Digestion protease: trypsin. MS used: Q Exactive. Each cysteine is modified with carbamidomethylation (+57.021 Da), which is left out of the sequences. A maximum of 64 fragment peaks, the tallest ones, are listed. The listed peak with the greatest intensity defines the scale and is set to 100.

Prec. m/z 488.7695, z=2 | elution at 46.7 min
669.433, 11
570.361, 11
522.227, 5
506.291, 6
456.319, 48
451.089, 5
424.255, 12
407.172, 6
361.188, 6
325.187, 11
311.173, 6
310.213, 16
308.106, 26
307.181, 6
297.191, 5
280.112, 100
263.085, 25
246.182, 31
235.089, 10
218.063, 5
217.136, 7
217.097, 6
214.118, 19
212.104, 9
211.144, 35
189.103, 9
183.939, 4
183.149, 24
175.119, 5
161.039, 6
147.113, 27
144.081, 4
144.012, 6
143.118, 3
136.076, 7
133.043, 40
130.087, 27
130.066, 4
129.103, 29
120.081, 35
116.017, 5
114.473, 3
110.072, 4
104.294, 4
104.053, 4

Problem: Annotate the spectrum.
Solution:
  147.113 y1
  246.182 y2
  456.319 y4
  570.361 y5
  669.433 y6
  308.106 b2
  407.172 b3
  129.103 y1-H2O
  130.087 y1-NH3
  133.043 a1
  280.112 a2
  183.149 int PL-CO
  211.144 int PL
  212.104 int NP
  214.118 int VN
  310.213 int PLV
  311.173 int VNP
  325.187 int NPL
  361.188 int FVN
  424.255 int VNPL
  120.081 Imm-F

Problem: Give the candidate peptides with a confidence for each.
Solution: CFVNPLVK, probability 99%

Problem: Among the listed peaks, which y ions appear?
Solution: y1, y2, y4, y5 and y6.

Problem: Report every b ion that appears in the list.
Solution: b2 and b3.

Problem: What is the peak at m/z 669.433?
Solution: m/z 669.433 corresponds to y6, i.e. the last 6 residues (VNPLVK), charge 1+.